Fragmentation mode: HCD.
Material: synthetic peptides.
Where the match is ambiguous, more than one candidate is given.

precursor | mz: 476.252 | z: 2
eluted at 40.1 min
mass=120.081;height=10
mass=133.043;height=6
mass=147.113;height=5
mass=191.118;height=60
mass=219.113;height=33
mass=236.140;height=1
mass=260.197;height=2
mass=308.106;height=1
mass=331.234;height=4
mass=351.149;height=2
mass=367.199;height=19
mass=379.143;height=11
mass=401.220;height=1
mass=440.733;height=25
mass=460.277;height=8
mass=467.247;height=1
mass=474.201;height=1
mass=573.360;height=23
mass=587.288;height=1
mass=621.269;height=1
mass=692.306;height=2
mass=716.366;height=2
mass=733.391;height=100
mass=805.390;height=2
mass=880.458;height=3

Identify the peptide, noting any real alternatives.
AFC[Carbamidomethyl]LEALK, 99%

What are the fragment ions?
| m/z | ion |
|---|---|
| 733.391 | y6 |
| 191.118 | a2 |
| 219.113 | b2 |
| 440.733 | y7++ |
| 573.360 | y5 |
| 367.199 | y6++ |
| 379.143 | b3 |
| 120.081 | imm F |
| 460.277 | y4 |
| 133.043 | imm C(cam) |
| 147.113 | y1 |
| 331.234 | y3 |
| 880.458 | y7 |
| 260.197 | y2 |
| 692.306 | b6 |
| 805.390 | b7 |
| 716.366 | y6-NH3 |
| 351.149 | a3 |
| 474.201 | internal C[Carbamidomethyl]LEA |
| 467.247 | p-H2O++ |
| 308.106 | internal FC[Carbamidomethyl] |
| 621.269 | b5 |

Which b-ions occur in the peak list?
b2, b3, b5, b6 and b7.